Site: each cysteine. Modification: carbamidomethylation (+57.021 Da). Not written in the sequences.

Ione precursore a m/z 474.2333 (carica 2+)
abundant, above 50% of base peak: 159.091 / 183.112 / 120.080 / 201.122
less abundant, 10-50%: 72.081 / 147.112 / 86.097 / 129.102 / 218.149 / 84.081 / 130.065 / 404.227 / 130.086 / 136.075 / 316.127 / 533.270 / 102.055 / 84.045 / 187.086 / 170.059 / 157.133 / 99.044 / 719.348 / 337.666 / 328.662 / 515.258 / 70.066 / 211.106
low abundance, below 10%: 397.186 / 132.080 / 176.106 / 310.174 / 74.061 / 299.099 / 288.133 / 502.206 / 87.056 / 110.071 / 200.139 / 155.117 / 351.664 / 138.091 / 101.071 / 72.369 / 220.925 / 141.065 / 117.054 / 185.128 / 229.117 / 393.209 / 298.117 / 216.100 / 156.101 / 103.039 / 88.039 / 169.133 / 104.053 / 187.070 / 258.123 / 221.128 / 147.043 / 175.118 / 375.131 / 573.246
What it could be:
  EVWEWAK	99%
Molecular formula: C46H62N10O12 | Calculated monoisotopic mass: 946.4549 Da | Mass error: -3.0 ppm | Intensity explained: 55% | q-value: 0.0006 | Protein match: Uncharacterized protein (NITMOv2_1737, A0A0K2GC16) | Position in protein: 20-26 | Precursor neutral mass: 946.452 Da
Annotation:
m/z 147.112: y1
m/z 218.149: y2
m/z 404.227: y3
m/z 533.270: y4
m/z 719.348: y5
m/z 229.117: b2
m/z 129.102: y1-H2O
m/z 130.086: y1-NH3
m/z 200.139: y2-H2O
m/z 515.258: y4-H2O
m/z 351.664: y5-NH3++
m/z 211.106: b2-H2O
m/z 397.186: b3-H2O
m/z 102.055: a1
m/z 201.122: a2
m/z 258.123: WA internal
m/z 288.133: WE-CO internal
m/z 298.117: WE-H2O internal
m/z 316.127: WE internal
m/z 502.206: WEW internal
m/z 573.246: WEWA internal
m/z 72.081: V immonium
m/z 84.045: E-H2O immonium
m/z 84.081: K-NH3 immonium
m/z 159.091: W immonium

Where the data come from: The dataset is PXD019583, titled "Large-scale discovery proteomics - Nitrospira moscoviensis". The specimen is from Nitrospira moscoviensis. Sample details: run type: fraction series; strain: M-1; genome: NZ_CP011801.1; material: cells; medium: NOB mineral salts medium with nitrite; setting: membrane bioreactor, steady state; extract: soluble protein fraction, high pH reversed-phase fractionated; fraction: high pH fraction 4. The digestion used trypsin. Instrument | Q Exactive.